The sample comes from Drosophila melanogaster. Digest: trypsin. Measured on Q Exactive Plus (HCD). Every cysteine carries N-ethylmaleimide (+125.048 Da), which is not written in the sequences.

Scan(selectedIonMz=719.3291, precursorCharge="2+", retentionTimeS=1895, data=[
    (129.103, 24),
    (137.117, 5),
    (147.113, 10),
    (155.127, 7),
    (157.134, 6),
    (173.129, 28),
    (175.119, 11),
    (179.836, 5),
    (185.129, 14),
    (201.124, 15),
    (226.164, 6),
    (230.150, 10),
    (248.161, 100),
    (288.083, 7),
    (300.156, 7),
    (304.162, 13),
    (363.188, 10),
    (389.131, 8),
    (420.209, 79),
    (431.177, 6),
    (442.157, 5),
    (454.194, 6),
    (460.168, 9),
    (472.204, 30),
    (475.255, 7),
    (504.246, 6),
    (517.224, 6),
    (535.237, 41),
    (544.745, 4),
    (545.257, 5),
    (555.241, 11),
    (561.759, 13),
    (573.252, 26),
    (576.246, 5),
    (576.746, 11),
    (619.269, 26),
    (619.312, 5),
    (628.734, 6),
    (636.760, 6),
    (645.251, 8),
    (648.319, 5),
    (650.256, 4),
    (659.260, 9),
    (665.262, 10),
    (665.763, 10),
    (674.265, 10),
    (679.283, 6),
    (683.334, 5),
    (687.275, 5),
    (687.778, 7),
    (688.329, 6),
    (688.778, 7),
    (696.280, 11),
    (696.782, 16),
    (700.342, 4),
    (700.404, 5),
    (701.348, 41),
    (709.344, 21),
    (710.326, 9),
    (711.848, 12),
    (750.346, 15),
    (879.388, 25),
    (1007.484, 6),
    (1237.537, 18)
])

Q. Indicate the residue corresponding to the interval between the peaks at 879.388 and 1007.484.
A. Observed 128.096, residue mass 128.095, matched to lysine (K).

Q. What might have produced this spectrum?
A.
1. TVDDKEMSVEER | 0.99

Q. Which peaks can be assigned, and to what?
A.
- 173.129: a2
- 619.269: y10++
- 879.388: y7
- 1237.537: y10
- 750.346: y6
- 201.124: b2
- 304.162: y2
- 561.759: y9++
- 175.119: y1
- 710.326: prec-H2O++
- 504.246: y8++
- 431.177: b4
- 1007.484: y8

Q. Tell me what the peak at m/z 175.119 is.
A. The peak at m/z 175.119 is y1: the last residue (R), charge 1+.

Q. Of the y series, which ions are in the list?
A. y1, y2, y6, y7, y8, y9 and y10.